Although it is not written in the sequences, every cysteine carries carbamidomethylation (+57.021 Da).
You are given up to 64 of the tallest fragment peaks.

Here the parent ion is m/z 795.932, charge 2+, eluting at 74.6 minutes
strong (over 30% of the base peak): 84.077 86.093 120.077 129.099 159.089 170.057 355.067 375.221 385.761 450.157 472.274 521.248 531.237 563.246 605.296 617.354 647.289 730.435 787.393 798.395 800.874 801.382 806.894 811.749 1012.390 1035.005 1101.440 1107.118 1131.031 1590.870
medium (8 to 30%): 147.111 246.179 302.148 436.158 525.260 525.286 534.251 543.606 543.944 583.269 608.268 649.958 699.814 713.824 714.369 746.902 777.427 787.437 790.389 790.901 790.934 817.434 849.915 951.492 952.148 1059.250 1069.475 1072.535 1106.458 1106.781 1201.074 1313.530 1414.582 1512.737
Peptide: EIKDDLFLDLLEK
Chance of being right: 90%
PTMs: none; Formula: C73H119N15O24; Intensity explained: 13%; Bond coverage: 4 of 12; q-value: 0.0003; Residues whose order the peaks leave open: E1-L6, D9-E12
Peak annotations:
m/z 147.111: y1
m/z 583.269: b5-H2O
m/z 617.354: y5
m/z 714.369: b6
m/z 730.435: y6
m/z 787.437: prec-NH3++
m/z 1072.535: b9-NH3
m/z 1590.870: prec

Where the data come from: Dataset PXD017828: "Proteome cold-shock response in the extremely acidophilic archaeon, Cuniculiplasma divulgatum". Origin (species): Cuniculiplasma divulgatum. The study asks how the acidophilic archaeon Cuniculiplasma divulgatum responds to a short cold shock. Triplicate exponential cultures grown at 37 °C were split; one half was placed at 0 °C for 3 h while the other half stayed at 37 °C, and intracellular proteomes were compared by label-free quantification. Sample details: strain: S5 (JCM 30642T); material: cells; medium: modified DSMZ medium 88. Proteins were proteolysed with trypsin.